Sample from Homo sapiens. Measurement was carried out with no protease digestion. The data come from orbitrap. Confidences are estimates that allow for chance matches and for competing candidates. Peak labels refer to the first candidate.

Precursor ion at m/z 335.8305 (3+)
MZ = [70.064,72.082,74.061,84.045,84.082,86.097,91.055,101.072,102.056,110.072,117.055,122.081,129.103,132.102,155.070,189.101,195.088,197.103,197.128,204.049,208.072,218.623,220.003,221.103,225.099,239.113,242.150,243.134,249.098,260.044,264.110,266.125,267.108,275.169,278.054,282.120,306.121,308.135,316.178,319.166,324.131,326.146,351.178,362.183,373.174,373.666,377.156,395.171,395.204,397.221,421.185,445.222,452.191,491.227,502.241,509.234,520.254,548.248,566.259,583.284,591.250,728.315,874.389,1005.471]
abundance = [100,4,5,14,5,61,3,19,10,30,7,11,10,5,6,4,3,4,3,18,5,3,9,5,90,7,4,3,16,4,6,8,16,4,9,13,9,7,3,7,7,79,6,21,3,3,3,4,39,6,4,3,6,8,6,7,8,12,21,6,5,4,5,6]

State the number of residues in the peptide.
It contains 9 residues.

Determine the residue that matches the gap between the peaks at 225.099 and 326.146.
Observed difference: 101.047. Matching residue: threonine (T). Residue mass: 101.048.

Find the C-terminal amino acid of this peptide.
That is leucine or isoleucine (L/I).

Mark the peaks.
Imm-P: 70.064
Imm-T: 74.061
Imm-E-H2O: 84.045
Imm-L/I: 86.097
Imm-Q: 101.072
Imm-E: 102.056
Imm-H: 110.072
y1: 132.102
a2: 197.103
int. HT-H2O: 221.103
b2: 225.099
int. HT: 239.113
y2-H2O: 242.150
y2-NH3: 243.134
int. EH-H2O: 249.098
int. HQ: 266.125
int. EH: 267.108
int. GEH-H2O: 306.121
b3-H2O: 308.135
int. GEH: 324.131
b3: 326.146
b7²⁺: 373.666
int. EHQ-H2O: 377.156
int. EHQ: 395.171
y3: 397.221
int. PGEH: 421.185
int. GEHQ: 452.191
y4-NH3: 509.234
y5-NH3: 566.259
y5: 583.284
b6-H2O: 591.250
b7-H2O: 728.315
b8: 874.389

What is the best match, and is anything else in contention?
{"SHTPGEHQI": "confident, 99%"}

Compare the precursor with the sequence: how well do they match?
The theoretical value, m/z 335.8298, yields a relative error of +2.1 ppm.

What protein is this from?
Transmembrane emp24 domain-containing protein 9 (TMED9, Q9BVK6), residues 112 to 120.

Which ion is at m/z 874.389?
The peak at m/z 874.389 comes from b8, that is, the first 8 residues (SHTPGEHQ), charge 1+.